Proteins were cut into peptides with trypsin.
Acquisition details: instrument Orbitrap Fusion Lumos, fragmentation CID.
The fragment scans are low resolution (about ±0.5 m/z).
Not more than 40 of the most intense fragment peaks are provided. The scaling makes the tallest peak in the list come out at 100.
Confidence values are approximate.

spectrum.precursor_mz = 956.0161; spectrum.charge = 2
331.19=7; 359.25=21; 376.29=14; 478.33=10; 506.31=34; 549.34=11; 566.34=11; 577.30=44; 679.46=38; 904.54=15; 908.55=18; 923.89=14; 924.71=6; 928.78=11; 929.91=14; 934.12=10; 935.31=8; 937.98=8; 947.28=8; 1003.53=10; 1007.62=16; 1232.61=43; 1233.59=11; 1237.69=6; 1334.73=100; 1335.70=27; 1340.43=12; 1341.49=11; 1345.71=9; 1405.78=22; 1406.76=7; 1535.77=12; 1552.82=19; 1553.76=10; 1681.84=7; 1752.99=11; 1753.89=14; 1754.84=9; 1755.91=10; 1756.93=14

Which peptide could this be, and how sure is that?
[+229.1629]-EFAPTEVNDIW[+3.9949]K[+229.1629] (probable)

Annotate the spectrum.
{"331.19": "a1", "359.25": "b1", "376.29": "y1", "478.33": "a2", "506.31": "b2", "549.34": "a3 or y2-NH3", "566.34": "y2", "577.30": "b3", "679.46": "y3", "904.54": "b6", "908.55": "y5", "947.28": "precursor-H2O++", "1003.53": "b7", "1007.62": "y6", "1232.61": "b9", "1233.59": "b9 isotope", "1237.69": "y8", "1334.73": "y9", "1335.70": "y9 isotope", "1345.71": "b10", "1405.78": "y10", "1406.76": "y10 isotope", "1535.77": "b11", "1552.82": "y11", "1553.76": "y11 isotope"}

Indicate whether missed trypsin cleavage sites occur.
Zero missed sites.

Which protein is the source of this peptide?
Kelch-like protein 41 (Klhl41, A2AUC9), residues 559 to 570.